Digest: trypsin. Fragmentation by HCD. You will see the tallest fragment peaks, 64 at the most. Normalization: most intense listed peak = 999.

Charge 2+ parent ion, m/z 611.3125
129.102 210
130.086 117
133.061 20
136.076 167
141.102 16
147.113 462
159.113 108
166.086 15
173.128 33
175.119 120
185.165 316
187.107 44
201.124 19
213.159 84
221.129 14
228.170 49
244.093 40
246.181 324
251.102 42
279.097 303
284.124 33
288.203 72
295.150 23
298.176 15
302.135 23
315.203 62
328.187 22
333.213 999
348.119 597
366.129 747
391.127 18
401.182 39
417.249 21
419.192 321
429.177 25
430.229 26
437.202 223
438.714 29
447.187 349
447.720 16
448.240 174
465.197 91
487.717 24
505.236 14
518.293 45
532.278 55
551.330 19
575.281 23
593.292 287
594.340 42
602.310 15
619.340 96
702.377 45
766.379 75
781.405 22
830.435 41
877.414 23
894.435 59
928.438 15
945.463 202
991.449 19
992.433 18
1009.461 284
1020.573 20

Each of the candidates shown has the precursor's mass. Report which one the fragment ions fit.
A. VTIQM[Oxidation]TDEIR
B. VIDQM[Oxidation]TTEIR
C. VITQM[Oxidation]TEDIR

B, VIDQM[Oxidation]TTEIR.

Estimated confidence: 99%
Peak annotations:
ion	m/z
a(2)	185.165
y(8)	1009.461
y(8)-CH4SO	945.463
y(1)	175.119
y(5)	619.340
b(2)	213.159
y(6)	766.379
y(2)	288.203
y(7)	894.435
y(6)-CH4SO	702.377
y(4)	518.293
y(7)-CH4SO	830.435
y(7)-H2O^2	438.714
y(7)-NH3	877.414
b(3)	328.187
y(3)	417.249
y(8)-H2O	991.449
y(8)-NH3	992.433
y(7)^2	447.720
p-H2O^2	602.310
y(8)^2	505.236